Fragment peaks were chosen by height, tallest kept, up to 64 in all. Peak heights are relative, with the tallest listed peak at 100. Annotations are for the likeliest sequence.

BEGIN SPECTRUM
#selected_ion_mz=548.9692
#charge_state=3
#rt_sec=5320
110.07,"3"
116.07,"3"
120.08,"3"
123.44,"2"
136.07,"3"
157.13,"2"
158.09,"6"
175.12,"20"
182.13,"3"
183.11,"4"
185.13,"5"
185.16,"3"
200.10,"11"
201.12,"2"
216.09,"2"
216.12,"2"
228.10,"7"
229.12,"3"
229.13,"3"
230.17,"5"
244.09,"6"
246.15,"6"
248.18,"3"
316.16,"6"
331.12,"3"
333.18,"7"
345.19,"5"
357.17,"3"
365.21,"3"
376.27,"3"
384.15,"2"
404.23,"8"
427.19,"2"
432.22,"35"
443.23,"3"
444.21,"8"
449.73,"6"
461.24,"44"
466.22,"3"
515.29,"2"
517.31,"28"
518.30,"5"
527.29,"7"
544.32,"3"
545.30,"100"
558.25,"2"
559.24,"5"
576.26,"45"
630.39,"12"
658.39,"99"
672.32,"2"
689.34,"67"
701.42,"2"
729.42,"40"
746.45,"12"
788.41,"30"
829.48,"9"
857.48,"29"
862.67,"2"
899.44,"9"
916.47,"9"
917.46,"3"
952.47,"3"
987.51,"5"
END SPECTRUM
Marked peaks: 175.12: y1+ | 246.15: y2+ | 333.18: y3+ | 461.24: y4+ | 576.26: y5+ | 689.34: y6+ | 788.41: y7+ | 916.47: y8+ | 987.51: y9+ | 345.19: b1+ | 432.22: b2+ | 545.30: b3+ | 658.39: b4+ | 729.42: b5+ | 857.48: b6+ | 158.09: y1-NH3+ | 229.13: y2-NH3+ | 316.16: y3-NH3+ | 443.23: y4-H2O+ | 444.21: y4-NH3+ | 558.25: y5-H2O+ | 559.24: y5-NH3+ | 672.32: y6-NH3+ | 899.44: y8-NH3+ | 449.73: y8-H2O++ | 527.29: b3-H2O+ | 404.23: a2+ | 517.31: a3+ | 630.39: a4+ | 701.42: a5+ | 829.48: a6+ | 157.13: internal LA-CO | 183.11: internal SI-H2O | 185.13: internal LA | 200.10: internal AQ | 201.12: internal SI | 216.09: internal QS | 229.12: internal LD | 244.09: internal DQ | 331.12: internal DQS | 357.17: internal LDQ | 230.17: intact tag
Peptide matches:
#1 (+229.16)-N(+0.98)SILAQVLDQSAR, very strong
Molecular formula: C67[13C]4H122N19[15N]O24 | Error: -11.4 ppm | Intensity explained: 91% | Cleavages seen: 12 of 12 | Precursor neutral mass: 1643.886 Da | Order taken from the database: none

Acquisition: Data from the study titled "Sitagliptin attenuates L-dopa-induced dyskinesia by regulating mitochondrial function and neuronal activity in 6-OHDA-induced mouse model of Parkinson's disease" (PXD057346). Sample origin: Mus musculus. Sample conditions: run type: fraction series; material: striatum; mixed conditions: vehicle + L-dopa and sitagliptin + L-dopa; fraction: fraction 05. The sample was digested using trypsin. Fragment spectra were generated by HCD and measured on Orbitrap Exploris 240.